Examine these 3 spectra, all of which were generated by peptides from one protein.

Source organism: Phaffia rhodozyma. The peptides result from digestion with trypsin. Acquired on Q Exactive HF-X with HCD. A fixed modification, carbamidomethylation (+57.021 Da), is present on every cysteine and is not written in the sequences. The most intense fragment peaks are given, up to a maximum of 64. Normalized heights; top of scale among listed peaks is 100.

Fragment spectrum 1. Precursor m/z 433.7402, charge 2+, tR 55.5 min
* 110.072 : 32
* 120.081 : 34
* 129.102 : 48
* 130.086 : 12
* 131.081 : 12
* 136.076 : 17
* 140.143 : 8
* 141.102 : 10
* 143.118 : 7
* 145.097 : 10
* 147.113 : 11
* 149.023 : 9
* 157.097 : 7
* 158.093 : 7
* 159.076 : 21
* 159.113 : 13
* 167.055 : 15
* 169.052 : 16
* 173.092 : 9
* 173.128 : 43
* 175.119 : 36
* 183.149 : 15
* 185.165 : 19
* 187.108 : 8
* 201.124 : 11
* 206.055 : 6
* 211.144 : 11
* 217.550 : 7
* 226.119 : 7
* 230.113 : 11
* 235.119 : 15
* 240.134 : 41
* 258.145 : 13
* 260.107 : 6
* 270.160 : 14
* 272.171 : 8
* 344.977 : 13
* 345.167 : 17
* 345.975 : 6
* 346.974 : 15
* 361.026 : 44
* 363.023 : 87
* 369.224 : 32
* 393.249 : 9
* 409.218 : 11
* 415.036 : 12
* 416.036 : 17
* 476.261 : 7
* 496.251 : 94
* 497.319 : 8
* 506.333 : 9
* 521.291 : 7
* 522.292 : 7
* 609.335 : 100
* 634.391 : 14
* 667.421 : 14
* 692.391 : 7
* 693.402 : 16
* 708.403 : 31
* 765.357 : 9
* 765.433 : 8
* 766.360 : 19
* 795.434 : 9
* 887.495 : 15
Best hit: ASVLSSFR
Confidence in the match: high
Next best: -
Peak identities: {"immonium F": 120.081, "a2": 131.081, "y1-NH3": 158.093, "b2": 159.076, "y1": 175.119, "b3-H2O": 240.134, "b3": 258.145, "y3": 409.218, "y4": 496.251, "y5": 609.335, "y6": 708.403, "y7": 795.434}

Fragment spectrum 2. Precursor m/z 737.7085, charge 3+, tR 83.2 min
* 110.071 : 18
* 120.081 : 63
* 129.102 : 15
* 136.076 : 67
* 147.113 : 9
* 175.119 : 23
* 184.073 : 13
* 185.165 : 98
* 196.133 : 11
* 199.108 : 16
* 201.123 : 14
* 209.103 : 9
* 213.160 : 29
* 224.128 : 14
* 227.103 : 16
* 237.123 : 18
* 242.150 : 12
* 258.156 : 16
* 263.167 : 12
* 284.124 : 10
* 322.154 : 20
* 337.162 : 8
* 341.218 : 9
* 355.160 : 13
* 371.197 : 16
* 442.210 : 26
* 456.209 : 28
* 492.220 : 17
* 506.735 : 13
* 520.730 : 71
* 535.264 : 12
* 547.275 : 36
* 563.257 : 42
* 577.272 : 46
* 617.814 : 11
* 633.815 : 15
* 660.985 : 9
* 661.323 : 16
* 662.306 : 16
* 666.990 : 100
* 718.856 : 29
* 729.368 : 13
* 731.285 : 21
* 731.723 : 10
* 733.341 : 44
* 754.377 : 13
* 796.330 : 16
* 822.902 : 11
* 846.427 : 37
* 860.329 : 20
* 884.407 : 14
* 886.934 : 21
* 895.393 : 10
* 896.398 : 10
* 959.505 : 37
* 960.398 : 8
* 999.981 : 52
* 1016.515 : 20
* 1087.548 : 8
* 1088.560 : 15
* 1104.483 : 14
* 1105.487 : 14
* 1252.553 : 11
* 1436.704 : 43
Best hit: LVPEGAHAPGGHELIADWWR
Confidence in the match: high
Next best: -
Peak identities: {"immonium H": 110.071, "y1": 175.119, "a2": 185.165, "b2": 213.160, "internal PEG": 284.124, "internal GAHA": 337.162, "internal PEGA": 355.160, "internal PEGAH": 492.220, "y3": 547.275, "internal PEGAHA": 563.257, "y11-H2O++": 661.323, "y4": 662.306, "y18+++": 666.990, "y12++": 718.856, "y5": 733.341, "y13++": 754.377, "y14++": 822.902, "y6": 846.427, "y16++": 886.934, "y7": 959.505, "y18++": 999.981, "y8": 1088.560, "y12": 1436.704}

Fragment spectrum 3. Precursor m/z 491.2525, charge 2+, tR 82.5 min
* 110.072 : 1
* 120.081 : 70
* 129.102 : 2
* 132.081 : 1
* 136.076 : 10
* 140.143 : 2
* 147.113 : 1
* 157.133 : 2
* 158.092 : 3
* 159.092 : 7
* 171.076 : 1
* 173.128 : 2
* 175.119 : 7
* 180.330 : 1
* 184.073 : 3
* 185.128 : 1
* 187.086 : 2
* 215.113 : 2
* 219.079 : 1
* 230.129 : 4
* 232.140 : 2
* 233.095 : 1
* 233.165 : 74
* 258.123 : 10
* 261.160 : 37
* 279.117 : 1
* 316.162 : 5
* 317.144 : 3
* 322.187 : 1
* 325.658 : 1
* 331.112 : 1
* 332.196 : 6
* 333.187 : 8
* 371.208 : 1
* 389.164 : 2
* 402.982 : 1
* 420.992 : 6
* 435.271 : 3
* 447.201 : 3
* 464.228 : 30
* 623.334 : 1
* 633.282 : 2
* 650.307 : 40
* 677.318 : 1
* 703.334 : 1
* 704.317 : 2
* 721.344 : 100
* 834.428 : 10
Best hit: FLAWMTGR
Confidence in the match: high
Next best: -
Peak identities: {"immonium F": 120.081, "internal LA-CO": 157.133, "y1-NH3": 158.092, "immonium W": 159.092, "y1": 175.119, "internal LA": 185.128, "y2-NH3": 215.113, "internal AW-CO": 230.129, "y2": 232.140, "internal MT": 233.095, "a2": 233.165, "internal AW": 258.123, "b2": 261.160, "y3-NH3": 316.162, "y5-NH3++": 317.144, "y5++": 325.658, "b3": 332.196, "y3": 333.187, "internal LAW": 371.208, "internal AWM": 389.164, "y4-NH3": 447.201, "y4": 464.228, "y5-NH3": 633.282, "y5": 650.307, "y6-H2O": 703.334, "y6-NH3": 704.317, "y6": 721.344, "y7": 834.428}

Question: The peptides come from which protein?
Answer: asparagine--tRNA ligase (A0A0F7SR02).

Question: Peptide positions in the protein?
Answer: LVPEGAHAPGGHELIADWWR (226-245), ASVLSSFR (291-298), FLAWMTGR (570-577).

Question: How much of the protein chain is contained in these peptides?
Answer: Sequence coverage is 6% (36 of 595 residues).